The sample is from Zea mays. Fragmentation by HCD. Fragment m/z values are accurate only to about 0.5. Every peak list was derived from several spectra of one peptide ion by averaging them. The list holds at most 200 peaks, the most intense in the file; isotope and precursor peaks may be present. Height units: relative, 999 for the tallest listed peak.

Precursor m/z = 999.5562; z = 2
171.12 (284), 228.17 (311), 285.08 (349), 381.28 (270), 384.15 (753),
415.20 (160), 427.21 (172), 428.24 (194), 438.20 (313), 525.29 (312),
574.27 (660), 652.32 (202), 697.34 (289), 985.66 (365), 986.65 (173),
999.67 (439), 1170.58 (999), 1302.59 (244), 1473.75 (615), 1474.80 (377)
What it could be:
#1 IGLAGLATMGQNLALNIAEK (strong, 90%)
Modified residues: none
Elemental formula: C87H152N24O27S
Bonds covered: 6 of 19
Stretches of unproven order: I1-G2, L3-L6, A7-T8, G10-Q11, N12-L15, N16-K20
Fragment matches: 574.27 [y5]; 985.66 [y9]; 1170.58 [y11 +GQ]; 1473.75 [y14 +ATM]; 171.12 [b2 +IG]; 525.29 [b6]; 697.34 [b8 +AT]; 384.15 [a5]; 986.65 [y9 M+1]; 1474.80 [y14 M+1]